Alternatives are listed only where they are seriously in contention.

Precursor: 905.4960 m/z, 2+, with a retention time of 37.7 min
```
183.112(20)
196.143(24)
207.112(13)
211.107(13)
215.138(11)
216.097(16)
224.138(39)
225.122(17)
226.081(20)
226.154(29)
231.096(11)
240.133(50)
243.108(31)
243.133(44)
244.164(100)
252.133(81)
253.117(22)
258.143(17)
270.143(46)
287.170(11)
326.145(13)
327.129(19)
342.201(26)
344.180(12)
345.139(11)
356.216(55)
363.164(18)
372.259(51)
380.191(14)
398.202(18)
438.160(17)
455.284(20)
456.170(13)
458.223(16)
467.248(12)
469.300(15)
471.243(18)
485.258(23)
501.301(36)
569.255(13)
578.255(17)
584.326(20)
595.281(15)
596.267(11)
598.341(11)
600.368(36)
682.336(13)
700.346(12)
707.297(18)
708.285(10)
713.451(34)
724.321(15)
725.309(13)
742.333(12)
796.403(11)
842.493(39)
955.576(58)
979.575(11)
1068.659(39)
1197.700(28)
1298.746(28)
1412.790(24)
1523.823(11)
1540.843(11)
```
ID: no confident match
Neutral mass: 1808.977 Da

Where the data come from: This one is from Flavobacterium johnsoniae UW101. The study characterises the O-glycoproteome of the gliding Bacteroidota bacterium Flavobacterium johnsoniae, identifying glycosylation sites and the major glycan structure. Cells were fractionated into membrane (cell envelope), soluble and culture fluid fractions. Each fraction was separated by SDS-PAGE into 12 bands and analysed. Conditions of this sample: strain: UW101; material: soluble fraction; extract: SDS-PAGE gel bands, trypsin digest. Proteins were subjected to digestion with trypsin. Spectra from Orbitrap Fusion Lumos.